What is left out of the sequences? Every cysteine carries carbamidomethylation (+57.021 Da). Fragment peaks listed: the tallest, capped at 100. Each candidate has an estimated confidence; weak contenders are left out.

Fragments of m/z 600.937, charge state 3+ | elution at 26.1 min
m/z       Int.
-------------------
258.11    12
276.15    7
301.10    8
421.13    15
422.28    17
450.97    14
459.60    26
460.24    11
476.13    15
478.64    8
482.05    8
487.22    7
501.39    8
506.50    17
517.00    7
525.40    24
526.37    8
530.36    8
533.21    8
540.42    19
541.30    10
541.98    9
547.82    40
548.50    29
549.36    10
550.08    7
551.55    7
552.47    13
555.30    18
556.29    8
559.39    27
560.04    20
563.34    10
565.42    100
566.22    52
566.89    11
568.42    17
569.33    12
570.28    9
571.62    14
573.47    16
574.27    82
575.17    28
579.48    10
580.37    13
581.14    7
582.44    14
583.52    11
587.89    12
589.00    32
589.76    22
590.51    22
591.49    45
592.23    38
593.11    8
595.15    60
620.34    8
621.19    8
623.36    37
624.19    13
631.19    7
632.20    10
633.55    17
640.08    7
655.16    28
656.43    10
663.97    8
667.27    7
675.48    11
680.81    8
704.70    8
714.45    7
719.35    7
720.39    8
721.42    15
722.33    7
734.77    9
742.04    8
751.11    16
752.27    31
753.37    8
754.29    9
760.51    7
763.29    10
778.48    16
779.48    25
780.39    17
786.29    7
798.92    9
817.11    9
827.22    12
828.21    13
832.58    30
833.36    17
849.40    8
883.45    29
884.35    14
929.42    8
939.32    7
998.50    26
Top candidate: HYKDMQDMEFTVEK
Est. probability: 0.99
Mods: none | Calculated monoisotopic mass: 1799.7859 Da | Matched intensity: 20% | Cleavages seen: 8 of 13 | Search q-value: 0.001 | Measured neutral mass: 1799.789 Da | Residues the ladder does not order: K3-Q6, F10-V12
Annotated peaks: 276.15 -> y2 +EK, 623.36 -> y5 +FTV, 752.27 -> y6 +E, 883.45 -> y7 +M, 998.50 -> y8 +D, 751.11 -> y12++, 832.58 -> y13++ +Y, 301.10 -> b2 +HY, 525.40 -> b8++, 763.29 -> b12++, 828.21 -> b13++ +E, 620.34 -> y10-H2O++, 786.29 -> b6-NH3, 595.15 -> precursor-H2O+++, 624.19 -> y5 isotope, 753.37 -> y6 isotope, 884.35 -> y7 isotope

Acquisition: The biological source of the sample is Eubacterium limosum. Conditions of this sample: strain: ATCC 8486; genome: CP019962.1; material: cells; treatment: gamma-butyrobetaine as growth substrate; dose: 50 mM; medium: defined anaerobic low salt medium. Proteins were cut into peptides with trypsin. The instrument was Orbitrap Fusion. Fragment m/z values are accurate only to about 0.5.